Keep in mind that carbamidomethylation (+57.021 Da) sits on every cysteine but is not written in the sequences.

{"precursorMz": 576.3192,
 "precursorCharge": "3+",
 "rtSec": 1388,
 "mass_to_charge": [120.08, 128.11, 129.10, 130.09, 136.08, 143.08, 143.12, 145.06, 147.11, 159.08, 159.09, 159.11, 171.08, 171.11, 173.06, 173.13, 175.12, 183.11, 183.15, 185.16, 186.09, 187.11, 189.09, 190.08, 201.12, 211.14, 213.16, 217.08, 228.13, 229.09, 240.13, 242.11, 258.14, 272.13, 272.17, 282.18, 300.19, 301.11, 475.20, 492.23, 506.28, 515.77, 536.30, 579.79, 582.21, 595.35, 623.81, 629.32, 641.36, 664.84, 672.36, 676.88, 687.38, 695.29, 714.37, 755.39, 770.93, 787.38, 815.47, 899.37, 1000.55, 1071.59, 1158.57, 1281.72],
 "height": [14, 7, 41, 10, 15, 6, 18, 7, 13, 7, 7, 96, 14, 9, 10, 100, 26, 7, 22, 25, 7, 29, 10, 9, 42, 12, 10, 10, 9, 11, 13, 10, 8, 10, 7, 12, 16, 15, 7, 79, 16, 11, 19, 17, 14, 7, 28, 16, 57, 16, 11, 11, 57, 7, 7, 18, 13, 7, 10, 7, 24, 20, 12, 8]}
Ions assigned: {"175.12": "y1 +R", "687.38": "y7", "815.47": "y8 +K", "1000.55": "y10 +GQ", "1071.59": "y11 +A", "536.30": "y11^2+", "1281.72": "y13 +PI", "641.36": "y13^2+", "676.88": "y14^2+ +A", "770.93": "y16^2+ +ST", "187.11": "b2 +SV", "159.11": "a2", "240.13": "int. SGL-H2O", "258.14": "int. SGL", "282.18": "int. API", "595.35": "int. PIAGQK"}
Call: SVSTAPIAGQKPGTSGLR
Confidence: 90%
Calculated monoisotopic mass: 1725.9373 Da; Intensity explained: 34%; Backbone bonds with an ion: 8 of 17; Taxon: Phaeodactylum tricornutum; Observed mass: 1725.936 Da; Order not shown by the fragments: S1-V2, S3-T4, P6-I7, G9-Q10, P12-L17

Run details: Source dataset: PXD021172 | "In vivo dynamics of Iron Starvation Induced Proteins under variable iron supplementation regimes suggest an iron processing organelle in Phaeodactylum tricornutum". Sample source (organism): Phaeodactylum tricornutum. Sample details: material: cells. The digesting enzyme was trypsin. Data acquired on Q Exactive Plus.